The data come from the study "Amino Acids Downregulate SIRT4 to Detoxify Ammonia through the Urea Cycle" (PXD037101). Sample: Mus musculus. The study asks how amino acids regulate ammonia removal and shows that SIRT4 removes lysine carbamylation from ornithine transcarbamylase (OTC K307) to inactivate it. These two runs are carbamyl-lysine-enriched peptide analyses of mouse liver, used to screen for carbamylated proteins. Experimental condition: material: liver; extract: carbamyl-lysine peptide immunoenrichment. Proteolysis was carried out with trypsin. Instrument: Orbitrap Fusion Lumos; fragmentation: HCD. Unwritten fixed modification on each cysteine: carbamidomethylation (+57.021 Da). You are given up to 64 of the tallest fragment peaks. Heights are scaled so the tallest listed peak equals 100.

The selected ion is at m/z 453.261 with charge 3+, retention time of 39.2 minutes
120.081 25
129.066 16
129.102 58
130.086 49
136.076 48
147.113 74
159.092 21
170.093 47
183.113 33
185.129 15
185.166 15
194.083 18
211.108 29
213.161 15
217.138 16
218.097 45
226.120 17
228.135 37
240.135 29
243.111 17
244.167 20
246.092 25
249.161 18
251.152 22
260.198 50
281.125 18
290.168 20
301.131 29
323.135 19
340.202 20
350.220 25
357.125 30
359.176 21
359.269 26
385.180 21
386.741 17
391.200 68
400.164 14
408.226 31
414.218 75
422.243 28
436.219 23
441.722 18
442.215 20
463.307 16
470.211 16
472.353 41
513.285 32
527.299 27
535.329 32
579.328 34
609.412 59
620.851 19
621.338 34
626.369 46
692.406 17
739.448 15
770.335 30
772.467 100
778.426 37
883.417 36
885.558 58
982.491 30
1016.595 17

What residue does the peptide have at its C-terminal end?
K, that is, lysine.

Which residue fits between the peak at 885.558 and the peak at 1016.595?
The separation is 131.037, consistent with methionine (M) at residue mass 131.040.

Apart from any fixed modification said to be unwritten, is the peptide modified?
No, none.

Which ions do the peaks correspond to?
147.113	y1 +K
260.198	y2 +L
359.269	y3 +V
472.353	y4 +L
609.412	y5 +H
772.467	y6 +Y
386.741	y6^2+
885.558	y7 +L
1016.595	y8 +M
228.135	b2 +VQ
129.102	y1-18
130.086	y1-17
621.338	y10-17^2+
211.108	b2-17
982.491	b8-17
350.220	int HLV
359.176	int NML
414.218	int LYH
463.307	int HLVL
513.285	int YHLV
527.299	int LYHL
136.076	Y immonium

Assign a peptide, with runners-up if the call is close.
VQNMLYHLVLK (0.99)